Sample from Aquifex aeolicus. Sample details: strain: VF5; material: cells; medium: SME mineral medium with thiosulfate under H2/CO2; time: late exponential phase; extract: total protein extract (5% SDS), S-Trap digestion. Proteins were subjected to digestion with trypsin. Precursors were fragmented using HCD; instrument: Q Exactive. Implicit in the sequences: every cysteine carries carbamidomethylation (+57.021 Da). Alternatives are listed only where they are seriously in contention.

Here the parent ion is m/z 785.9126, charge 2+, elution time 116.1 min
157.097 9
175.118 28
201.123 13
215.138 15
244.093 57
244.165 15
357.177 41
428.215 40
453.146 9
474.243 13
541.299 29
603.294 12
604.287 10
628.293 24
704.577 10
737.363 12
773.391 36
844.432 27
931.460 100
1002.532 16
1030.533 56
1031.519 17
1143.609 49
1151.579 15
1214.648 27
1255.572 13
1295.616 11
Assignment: DQLALVSAGLEQGNR
Certainty: 0.99
Precursor mass error: -0.3 ppm
Matched intensity: 71%
From protein: Flagellin (flaA, O67803)
Location: 52-66
Specificity: one end was not made by the enzyme
Ions assigned: 175.12 y1, 244.09 b2, 357.18 b3, 428.22 b4, 474.24 y4, 541.30 b5, 773.39 y7, 844.43 y8, 931.46 y9, 1030.53 y10, 1143.61 y11, 1214.65 y12